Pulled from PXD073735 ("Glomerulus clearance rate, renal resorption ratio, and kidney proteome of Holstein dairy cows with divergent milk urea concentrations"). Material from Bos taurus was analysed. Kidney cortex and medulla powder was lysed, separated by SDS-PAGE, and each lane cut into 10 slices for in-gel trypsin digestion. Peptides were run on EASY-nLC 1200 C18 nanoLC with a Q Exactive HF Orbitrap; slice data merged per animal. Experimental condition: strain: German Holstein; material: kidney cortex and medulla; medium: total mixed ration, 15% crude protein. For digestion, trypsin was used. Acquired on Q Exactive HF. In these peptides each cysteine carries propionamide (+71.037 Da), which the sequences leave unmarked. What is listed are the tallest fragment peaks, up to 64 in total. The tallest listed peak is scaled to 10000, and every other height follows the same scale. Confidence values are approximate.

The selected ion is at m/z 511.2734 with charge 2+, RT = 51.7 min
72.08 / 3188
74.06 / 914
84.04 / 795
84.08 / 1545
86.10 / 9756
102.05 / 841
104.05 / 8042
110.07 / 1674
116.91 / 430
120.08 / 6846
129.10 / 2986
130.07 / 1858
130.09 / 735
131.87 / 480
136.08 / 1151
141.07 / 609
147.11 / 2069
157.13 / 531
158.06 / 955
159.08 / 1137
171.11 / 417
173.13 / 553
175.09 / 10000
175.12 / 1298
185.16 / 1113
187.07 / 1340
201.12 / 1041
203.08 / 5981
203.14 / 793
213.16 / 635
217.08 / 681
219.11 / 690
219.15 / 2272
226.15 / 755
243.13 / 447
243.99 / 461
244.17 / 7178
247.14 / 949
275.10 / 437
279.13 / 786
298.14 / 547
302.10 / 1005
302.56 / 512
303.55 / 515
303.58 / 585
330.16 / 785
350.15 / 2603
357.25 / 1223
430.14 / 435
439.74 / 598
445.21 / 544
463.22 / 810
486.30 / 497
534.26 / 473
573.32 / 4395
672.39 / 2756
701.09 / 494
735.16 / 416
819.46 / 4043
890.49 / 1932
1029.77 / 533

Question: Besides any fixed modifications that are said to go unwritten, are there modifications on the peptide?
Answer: No, none.

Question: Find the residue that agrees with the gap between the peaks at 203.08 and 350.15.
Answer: With a residue mass of 147.07, phenylalanine (F) matches the gap of 147.07.

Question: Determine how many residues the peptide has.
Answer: Its length is 9 residues.

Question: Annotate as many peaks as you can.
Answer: 147.11 -> y1 | 244.17 -> y2 | 357.25 -> y3 | 486.30 -> y4 | 573.32 -> y5 | 672.39 -> y6 | 819.46 -> y7 | 890.49 -> y8 | 203.08 -> b2 | 350.15 -> b3 | 129.10 -> y1-H2O | 130.09 -> y1-NH3 | 226.15 -> y2-H2O | 175.09 -> a2 | 217.08 -> int. SE | 219.11 -> int. AF | 219.15 -> int. FV-CO | 243.13 -> int. EL | 247.14 -> int. FV | 330.16 -> int. SEL | 463.22 -> int. FVSE | 72.08 -> immonium V | 84.04 -> immonium E-H2O | 84.08 -> immonium K-NH3 | 86.10 -> immonium L/I | 102.05 -> immonium E | 104.05 -> immonium M | 120.08 -> immonium F

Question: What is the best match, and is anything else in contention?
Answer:
1. MAFVSELPK - 0.99

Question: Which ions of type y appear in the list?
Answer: y1, y2, y3, y4, y5, y6, y7 and y8.

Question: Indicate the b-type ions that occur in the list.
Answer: b2 and b3.

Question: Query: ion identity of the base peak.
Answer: Ion a2 is the peak at m/z 175.09: the first 2 residues (MA), charge 1+, minus CO.